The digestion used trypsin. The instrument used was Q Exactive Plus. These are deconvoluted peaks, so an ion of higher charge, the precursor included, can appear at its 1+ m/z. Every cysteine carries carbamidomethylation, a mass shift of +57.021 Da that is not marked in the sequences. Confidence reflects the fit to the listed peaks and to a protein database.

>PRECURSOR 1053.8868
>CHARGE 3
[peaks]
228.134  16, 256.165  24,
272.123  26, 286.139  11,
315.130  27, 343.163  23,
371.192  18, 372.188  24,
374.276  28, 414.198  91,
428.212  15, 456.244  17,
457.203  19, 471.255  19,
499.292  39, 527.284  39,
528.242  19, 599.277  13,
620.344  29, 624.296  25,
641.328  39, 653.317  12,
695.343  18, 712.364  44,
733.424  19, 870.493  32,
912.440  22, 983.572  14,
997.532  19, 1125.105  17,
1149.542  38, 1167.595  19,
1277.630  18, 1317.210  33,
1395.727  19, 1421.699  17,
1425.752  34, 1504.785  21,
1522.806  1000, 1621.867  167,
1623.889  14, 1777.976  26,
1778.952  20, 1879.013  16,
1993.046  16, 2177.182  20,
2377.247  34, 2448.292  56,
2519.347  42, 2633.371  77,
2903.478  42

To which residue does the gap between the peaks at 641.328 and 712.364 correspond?
The difference is 71.036, which corresponds to alanine (A), residue mass 71.037.

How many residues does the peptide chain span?
It has 33 residues.

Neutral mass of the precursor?
3158.639 Da; that is (m/z − 1.00728) times 3.

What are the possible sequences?
AAIDGVNAAEAALNTGVVPGGGAAELHIMDKVK
Certainty: confident, 99%
Lower-ranked matches: none

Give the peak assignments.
{"1522.806": "y15", "1621.867": "y16", "2633.371": "y27", "2448.292": "y25", "712.364": "b8", "2519.347": "y26", "641.328": "b7", "527.284": "b6", "1425.752": "y14", "2377.247": "y24", "1317.210": "y27++", "870.493": "y7", "620.344": "y5", "374.276": "y3", "272.123": "internal DGV", "1777.976": "y18", "624.296": "b7-NH3", "256.165": "b3", "372.188": "internal NTGV", "343.163": "internal AAEA", "912.440": "b10", "1504.785": "y15-H2O", "2177.182": "y22", "1167.595": "b13", "733.424": "y6", "371.192": "b4", "695.343": "b8-NH3", "1421.699": "b16-H2O", "1879.013": "y19", "228.134": "internal LN", "1993.046": "y20", "428.212": "b5", "983.572": "y8", "286.139": "internal IDG"}

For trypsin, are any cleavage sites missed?
Cleavage did not occur after K31; the total is 1.

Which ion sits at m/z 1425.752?
The peak at m/z 1425.752 comes from y14, that is, the last 14 residues (GGGAAELHIMDKVK), charge 1+.

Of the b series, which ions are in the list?
b3, b4, b5, b6, b7, b8, b10 and b13.